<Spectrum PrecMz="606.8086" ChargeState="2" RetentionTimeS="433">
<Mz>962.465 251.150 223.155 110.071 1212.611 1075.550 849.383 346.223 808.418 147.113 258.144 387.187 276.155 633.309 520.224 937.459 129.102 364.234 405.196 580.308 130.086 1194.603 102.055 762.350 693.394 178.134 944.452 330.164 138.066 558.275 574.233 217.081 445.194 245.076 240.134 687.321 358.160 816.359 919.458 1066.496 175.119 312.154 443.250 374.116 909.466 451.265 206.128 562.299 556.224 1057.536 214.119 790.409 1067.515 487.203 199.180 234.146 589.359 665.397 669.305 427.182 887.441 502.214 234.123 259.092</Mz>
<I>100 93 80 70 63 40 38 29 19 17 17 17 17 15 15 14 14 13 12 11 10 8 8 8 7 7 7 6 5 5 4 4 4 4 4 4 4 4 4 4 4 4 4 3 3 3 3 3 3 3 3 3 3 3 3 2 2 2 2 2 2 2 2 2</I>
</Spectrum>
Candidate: LSELHDIEEK [65%]; LSELHDEIEK [5%]
The peaks leave doubt about the order of one residue pair.
Peak annotations, assuming the first: imm(E) 102.06 | imm(H) 110.07 | y(1)-H2O 129.10 | y(1)-NH3 130.09 | y(1) 147.11 | y(2)-H2O 258.14 | y(2) 276.16 | b(3)-H2O 312.15 | b(3) 330.16 | internal-DIE 358.16 | y(3)-H2O 387.19 | y(3) 405.20 | b(4) 443.25 | internal-DIEE 487.20 | b(5)-H2O 562.30 | b(5) 580.31 | y(5) 633.31 | b(7)-H2O 790.41 | b(7) 808.42 | a(8) 909.47 | b(8)-H2O 919.46 | b(8) 937.46 | b(9) 1066.50 | precursor 1212.61

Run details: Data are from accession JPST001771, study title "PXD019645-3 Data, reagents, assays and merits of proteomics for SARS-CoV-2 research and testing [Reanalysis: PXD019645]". Sample conditions: material: cells. Digestion protease: trypsin. The mass spectrometer used for acquisition was Orbitrap Fusion Lumos.